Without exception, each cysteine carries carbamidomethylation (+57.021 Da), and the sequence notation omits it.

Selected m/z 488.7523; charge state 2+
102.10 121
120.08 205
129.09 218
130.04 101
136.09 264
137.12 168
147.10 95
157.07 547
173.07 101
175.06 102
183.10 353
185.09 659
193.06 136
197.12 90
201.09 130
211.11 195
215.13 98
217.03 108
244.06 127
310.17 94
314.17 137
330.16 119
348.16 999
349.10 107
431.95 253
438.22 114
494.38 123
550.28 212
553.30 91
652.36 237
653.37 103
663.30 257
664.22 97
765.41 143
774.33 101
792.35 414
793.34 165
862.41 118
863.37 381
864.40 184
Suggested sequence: LAELSDYR(+10.01) (confidence 0.99)
Modifications: a heavy SILAC label on R8
Calculated monoisotopic mass: 975.4901 Da
Mass error: -0.0 ppm
Share of listed intensity explained: 55%
Backbone bonds with an ion: 5 of 7
Protein's organism: Homo sapiens
Residues the ladder does not order: S5-D6, Y7-R8
Matched peaks:
102.10 121 ?
120.08 205 ?
129.09 218 ?
130.04 101 ?
136.09 264 immonium Y
137.12 168 ?
147.10 95 ?
157.07 547 a2
173.07 101 ?
175.06 102 ?
183.10 353 ?
185.09 659 y1 or b2
193.06 136 ?
197.12 90 ?
201.09 130 ?
211.11 195 ?
215.13 98 ?
217.03 108 ?
244.06 127 ?
310.17 94 ?
314.17 137 b3
330.16 119 y2-H2O
348.16 999 y2
349.10 107 ?
431.95 253 ?
438.22 114 ?
494.38 123 ?
550.28 212 y4
553.30 91 ?
652.36 237 ?
653.37 103 ?
663.30 257 y5
664.22 97 y5 isotope
765.41 143 ?
774.33 101 b7-H2O or y6-H2O
792.35 414 y6
793.34 165 y6 isotope
862.41 118 ?
863.37 381 y7
864.40 184 y7 isotope

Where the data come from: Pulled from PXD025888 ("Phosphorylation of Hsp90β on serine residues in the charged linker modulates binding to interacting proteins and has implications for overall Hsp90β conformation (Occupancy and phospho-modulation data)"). The sample material stems from Homo sapiens. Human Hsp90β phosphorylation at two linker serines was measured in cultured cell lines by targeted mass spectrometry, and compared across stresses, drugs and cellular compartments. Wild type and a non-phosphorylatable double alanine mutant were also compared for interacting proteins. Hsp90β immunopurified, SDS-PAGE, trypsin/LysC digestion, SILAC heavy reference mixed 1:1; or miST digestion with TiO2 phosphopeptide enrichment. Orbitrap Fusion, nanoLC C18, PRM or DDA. The spectra were recorded on Orbitrap Fusion. Fragments were measured at unit resolution, so match them within 0.5 m/z.